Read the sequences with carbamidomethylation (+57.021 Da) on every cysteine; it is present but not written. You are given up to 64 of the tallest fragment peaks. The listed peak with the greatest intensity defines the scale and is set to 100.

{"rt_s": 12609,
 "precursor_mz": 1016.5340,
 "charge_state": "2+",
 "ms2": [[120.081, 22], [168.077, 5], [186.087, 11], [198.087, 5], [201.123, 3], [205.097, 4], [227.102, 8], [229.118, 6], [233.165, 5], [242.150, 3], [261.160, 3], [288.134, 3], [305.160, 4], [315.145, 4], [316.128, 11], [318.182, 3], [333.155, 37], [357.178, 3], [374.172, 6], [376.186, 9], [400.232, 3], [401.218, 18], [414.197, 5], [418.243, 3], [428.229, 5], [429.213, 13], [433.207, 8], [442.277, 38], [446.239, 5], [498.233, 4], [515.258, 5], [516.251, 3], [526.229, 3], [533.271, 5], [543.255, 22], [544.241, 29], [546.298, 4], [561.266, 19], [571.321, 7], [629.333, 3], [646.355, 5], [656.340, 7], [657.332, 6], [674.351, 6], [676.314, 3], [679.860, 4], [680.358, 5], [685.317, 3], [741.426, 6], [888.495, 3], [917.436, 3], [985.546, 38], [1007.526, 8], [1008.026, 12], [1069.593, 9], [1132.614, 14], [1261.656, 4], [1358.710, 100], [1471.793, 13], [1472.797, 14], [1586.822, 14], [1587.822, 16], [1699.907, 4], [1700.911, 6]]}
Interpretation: QGFIDLPEFPFGLEPRVA (0.99)
Modified residues: none; Formula: C97H142N22O26; Monoisotopic mass: 2031.0466 Da; Share of listed intensity explained: 87%; Cleavages seen: 12 of 17; Protein match: Betaine--homocysteine S-methyltransferase 1 (BHMT, Q93088); Taxon: Homo sapiens; Measured neutral mass: 2031.053 Da; Residues the ladder does not order: Q1-G2, G12-L13, P15-A18
What each peak is:
- immonium F, 120.081
- b2-H2O, 168.077
- b2, 186.087
- int. ID-CO, 201.123
- int. GF, 205.097
- int. PE, 227.102
- int. ID, 229.118
- int. FI-CO, 233.165
- int. FI, 261.160
- a3, 305.160
- b3-H2O, 315.145
- b3-NH3, 316.128
- int. GFI, 318.182
- b3, 333.155
- int. PEF, 374.172
- int. FID, 376.186
- a4, 418.243
- b4-H2O, 428.229
- b4-NH3, 429.213
- int. GFID, 433.207
- y4, 442.277
- b4, 446.239
- a5, 533.271
- b5-H2O, 543.255
- b5-NH3, 544.241
- b5, 561.266
- y5, 571.321
- a6, 646.355
- b6-H2O, 656.340
- b6, 674.351
- y12++, 679.860
- y12++ M+1, 680.358
- y7, 741.426
- y8, 888.495
- y9, 985.546
- precursor-H2O++, 1007.526
- precursor-NH3++, 1008.026
- y10, 1132.614
- y11, 1261.656
- y12, 1358.710
- y13, 1471.793
- y13 M+1, 1472.797
- y14, 1586.822
- y14 M+1, 1587.822
- y15, 1699.907
- y15 M+1, 1700.911

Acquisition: Sample: Homo sapiens. Conditions of this sample: method: Q Exactive, LC-MS/MS. MS/MS fragmentation: HCD.